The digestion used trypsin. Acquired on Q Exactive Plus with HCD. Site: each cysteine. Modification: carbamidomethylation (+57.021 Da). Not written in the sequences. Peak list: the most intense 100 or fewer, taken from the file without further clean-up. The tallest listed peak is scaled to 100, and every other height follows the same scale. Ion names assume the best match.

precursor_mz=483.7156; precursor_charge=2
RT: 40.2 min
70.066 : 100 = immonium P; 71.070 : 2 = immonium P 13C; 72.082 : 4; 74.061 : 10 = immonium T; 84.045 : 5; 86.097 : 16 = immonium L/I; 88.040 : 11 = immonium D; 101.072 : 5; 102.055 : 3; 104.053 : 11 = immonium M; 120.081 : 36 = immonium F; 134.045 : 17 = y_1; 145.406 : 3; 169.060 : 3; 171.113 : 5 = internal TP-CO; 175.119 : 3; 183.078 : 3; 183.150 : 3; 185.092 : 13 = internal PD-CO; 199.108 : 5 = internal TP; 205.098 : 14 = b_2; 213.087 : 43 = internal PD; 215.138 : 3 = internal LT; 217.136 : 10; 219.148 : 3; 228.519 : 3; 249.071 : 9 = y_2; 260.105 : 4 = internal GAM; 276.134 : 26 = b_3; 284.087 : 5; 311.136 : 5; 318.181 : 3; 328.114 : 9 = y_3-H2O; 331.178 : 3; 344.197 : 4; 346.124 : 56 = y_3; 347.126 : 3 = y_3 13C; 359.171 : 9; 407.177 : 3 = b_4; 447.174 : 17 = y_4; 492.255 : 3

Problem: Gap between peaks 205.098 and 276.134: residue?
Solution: With a residue mass of 71.037, alanine (A) matches the gap of 71.036.

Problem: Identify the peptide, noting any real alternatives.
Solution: FGAMLTPDD (very strong)

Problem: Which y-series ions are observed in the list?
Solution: y1, y2, y3 and y4.

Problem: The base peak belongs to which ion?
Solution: The peak at m/z 70.066 belongs to immonium P, i.e. the immonium ion of proline.

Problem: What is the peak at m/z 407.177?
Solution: The signal at m/z 407.177 is annotated b_4: the first 4 residues (FGAM), charge 1+.

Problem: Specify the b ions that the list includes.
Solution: b2, b3 and b4.